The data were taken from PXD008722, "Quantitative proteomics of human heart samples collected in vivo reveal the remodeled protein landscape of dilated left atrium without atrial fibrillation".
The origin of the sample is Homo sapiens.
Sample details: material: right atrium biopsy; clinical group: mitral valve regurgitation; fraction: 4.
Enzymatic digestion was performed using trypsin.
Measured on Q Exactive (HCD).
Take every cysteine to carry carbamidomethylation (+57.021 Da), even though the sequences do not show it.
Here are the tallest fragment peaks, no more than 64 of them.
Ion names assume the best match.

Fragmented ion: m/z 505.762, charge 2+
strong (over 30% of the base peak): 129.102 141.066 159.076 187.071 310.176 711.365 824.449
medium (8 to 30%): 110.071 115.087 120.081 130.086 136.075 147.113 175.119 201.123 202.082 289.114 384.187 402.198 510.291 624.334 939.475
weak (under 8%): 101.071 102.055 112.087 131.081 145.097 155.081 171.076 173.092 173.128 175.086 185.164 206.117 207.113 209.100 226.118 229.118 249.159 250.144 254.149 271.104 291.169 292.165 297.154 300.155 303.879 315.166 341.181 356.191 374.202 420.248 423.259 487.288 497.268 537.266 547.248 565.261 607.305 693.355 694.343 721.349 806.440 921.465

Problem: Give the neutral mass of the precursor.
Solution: The value is 1009.509 Da, the product of (m/z − 1.00728) and 2.

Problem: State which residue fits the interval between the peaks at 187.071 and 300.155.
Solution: Difference 113.084, in line with leucine or isoleucine (L/I) (residue mass 113.084).

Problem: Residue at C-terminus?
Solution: Lysine, symbol K.

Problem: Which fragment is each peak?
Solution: 147.113 -> y1 +K, 310.176 -> y2 +Y, 423.259 -> y3 +L, 510.291 -> y4 +S, 624.334 -> y5 +N, 711.365 -> y6 +S, 824.449 -> y7 +L, 939.475 -> y8 +D, 187.071 -> b2 +AD, 300.155 -> b3 +L, 129.102 -> y1-H2O, 130.086 -> y1-NH3, 292.165 -> y2-H2O, 607.305 -> y5-NH3, 693.355 -> y6-H2O, 694.343 -> y6-NH3, 806.440 -> y7-H2O, 921.465 -> y8-H2O, 159.076 -> a2, 173.128 -> int(LS-CO), 201.123 -> int(LS), 202.082 -> int(SN), 229.118 -> int(DL), 271.104 -> int(SNS-H2O), 289.114 -> int(SNS), 297.154 -> int(LSN-H2O), 315.166 -> int(LSN), 402.198 -> int(LSNS), 136.075 -> imm(Y)

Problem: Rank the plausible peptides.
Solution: ADLSNSLYK (almost certain)

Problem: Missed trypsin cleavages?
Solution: No, none.

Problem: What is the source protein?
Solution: Nebulette (NEBL, O76041), residues 95 to 103.